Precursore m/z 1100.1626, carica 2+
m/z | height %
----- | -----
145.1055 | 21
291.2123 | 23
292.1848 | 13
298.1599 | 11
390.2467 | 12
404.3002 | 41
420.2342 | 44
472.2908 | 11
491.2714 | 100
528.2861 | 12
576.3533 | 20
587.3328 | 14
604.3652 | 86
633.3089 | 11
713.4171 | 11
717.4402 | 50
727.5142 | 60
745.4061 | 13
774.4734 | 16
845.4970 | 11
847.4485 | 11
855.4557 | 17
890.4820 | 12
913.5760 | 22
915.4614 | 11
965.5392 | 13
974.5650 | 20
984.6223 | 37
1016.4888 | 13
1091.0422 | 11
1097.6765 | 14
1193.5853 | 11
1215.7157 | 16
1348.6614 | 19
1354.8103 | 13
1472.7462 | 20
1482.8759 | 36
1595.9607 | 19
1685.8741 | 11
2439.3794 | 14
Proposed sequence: [iTRAQ4plex]-FQALIGAEQIAGEPLILK[iTRAQ4plex] (99%)
Calculated mass: 2198.2918 Da | Error: +8.6 ppm | Bond coverage: 11 of 17 | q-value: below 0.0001 | Protein: Histidine--tRNA ligase (hisS, A0A2W1JZY1) | Location: 378-395 | Organism: Acidithiobacillus ferrooxidans | Neutral mass: 2198.311 Da | Residues whose order the peaks leave open: F1-Q2, E8-I10, G12-E13, P14-I16
Labelled peaks: 491.2714 is b3; 604.3652 is b4; 727.5142 is y5; 717.4402 is b5; 420.2342 is b2; 404.3002 is y2; 984.6223 is y8; 1482.8759 is y13; 291.2123 is y1; 913.5760 is y7; 1595.9607 is y14; 774.4734 is b6; 587.3328 is b4-NH3; 1354.8103 is y11; 845.4970 is b7; 713.4171 is y12^2+

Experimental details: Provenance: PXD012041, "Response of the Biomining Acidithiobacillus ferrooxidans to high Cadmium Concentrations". Sample: Acidithiobacillus ferrooxidans ATCC 53993. Sample conditions: strain: ATCC 53993; material: cells; itraq mix: control (114), adapted to 100 mM CdSO4 (115), 60 min shock in 75 mM CdSO4 (116). Enzymatic digestion was performed using trypsin. Tandem mass spectra were obtained on TripleTOF 5600.